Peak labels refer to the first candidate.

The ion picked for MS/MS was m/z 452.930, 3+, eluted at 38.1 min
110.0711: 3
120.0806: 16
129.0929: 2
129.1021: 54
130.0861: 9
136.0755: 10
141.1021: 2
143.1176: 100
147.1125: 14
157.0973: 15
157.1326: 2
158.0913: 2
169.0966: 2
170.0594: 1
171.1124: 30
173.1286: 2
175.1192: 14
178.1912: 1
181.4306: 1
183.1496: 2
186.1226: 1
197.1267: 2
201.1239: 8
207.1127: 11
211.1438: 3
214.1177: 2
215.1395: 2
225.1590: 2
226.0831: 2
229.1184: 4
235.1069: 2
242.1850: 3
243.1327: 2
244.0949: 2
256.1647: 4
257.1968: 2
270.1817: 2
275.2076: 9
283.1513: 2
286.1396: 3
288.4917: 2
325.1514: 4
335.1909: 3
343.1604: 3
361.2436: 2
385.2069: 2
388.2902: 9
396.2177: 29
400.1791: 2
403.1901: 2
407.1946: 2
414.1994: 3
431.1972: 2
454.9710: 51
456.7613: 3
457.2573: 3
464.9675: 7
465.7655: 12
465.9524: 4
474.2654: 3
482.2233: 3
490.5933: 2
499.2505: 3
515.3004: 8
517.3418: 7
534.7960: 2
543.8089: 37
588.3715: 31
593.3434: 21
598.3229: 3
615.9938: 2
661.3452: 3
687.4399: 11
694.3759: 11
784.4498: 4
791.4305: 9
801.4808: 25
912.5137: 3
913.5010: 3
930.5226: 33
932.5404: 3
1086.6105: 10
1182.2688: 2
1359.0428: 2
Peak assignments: 147.1125: y1, 275.2076: y2, 388.2902: y3, 588.3715: y5, 687.4399: y6, 801.4808: y7, 930.5226: y8, 465.7655: y8(2+), 515.3004: y9(2+), 1086.6105: y10, 543.8089: y10(2+), 593.3434: y11(2+), 171.1124: b2, 270.1817: b3, 129.1021: y1-H2O, 130.0861: y1-NH3, 257.1968: y2-H2O, 784.4498: y7-NH3, 912.5137: y8-H2O, 913.5010: y8-NH3, 456.7613: y8-H2O(2+), 457.2573: y8-NH3(2+), 143.1176: a2, 242.1850: a3, 157.0973: int. VG, 186.1226: int. NV-CO, 201.1239: int. VE-CO, 214.1177: int. NV, 215.1395: int. EL-CO, 229.1184: int. VE, 243.1327: int. EL, 256.1647: int. VGV, 286.1396: int. GVE, 325.1514: int. VEN-H2O, 343.1604: int. VEN, 385.2069: int. VGVE, 400.1791: int. GVEN, 414.1994: int. ENVA
Plausible peptides:
#1 GIVGVENVAELKK via the M+1 peak, 90%
Chemical formula: C60H106N16O19; Intensity explained: 67%; Protein match: Glycogen phosphorylase, liver form (PYGL, P06737); Protein's organism: Homo sapiens

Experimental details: The material is from Homo sapiens. The proteins were cleaved with trypsin. The spectra were recorded with HCD fragmentation.